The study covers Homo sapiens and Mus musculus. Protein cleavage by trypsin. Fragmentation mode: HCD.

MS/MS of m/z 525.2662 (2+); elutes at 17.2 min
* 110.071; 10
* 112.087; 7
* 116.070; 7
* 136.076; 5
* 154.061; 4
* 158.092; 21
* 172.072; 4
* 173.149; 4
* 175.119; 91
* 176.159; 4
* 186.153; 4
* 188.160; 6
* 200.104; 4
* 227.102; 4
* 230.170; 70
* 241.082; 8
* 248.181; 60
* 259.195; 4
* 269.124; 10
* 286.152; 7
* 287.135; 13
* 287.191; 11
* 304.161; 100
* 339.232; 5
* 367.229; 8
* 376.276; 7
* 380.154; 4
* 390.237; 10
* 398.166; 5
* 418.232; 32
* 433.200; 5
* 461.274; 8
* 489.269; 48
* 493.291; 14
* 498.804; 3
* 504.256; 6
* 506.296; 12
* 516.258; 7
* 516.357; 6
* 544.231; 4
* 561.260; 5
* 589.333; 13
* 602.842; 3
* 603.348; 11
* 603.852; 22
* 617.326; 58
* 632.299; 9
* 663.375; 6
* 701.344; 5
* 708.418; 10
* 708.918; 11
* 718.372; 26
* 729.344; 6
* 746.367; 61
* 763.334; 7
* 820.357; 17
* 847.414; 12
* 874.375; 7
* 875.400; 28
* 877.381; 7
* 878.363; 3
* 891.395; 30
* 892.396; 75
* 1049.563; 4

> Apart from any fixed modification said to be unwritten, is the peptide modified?
Yes. Modification list: a TMT 6/10/11-plex tag on the N-terminus.

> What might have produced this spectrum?
(tmt)-GMAQEER
P(correct): 99%

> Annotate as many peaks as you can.
112.087 is imm. R-NH3; 158.092 is y1-NH3; 175.119 is y1; 200.104 is int(AQ); 230.170 is whole tag; 259.195 is a1; 286.152 is y2-H2O; 287.135 is y2-NH3; 287.191 is b1; 304.161 is y2; 390.237 is a2; 418.232 is b2; 433.200 is y3; 461.274 is a3; 489.269 is b3; 516.258 is parent-H2O(2+); 544.231 is y4-NH3; 561.260 is y4; 589.333 is a4; 617.326 is b4; 632.299 is y5; 718.372 is a5; 729.344 is b5-NH3; 746.367 is b5; 763.334 is y6

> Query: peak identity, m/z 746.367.
Ion b5 is the peak at m/z 746.367: the first 5 residues (GMAQE), charge 1+.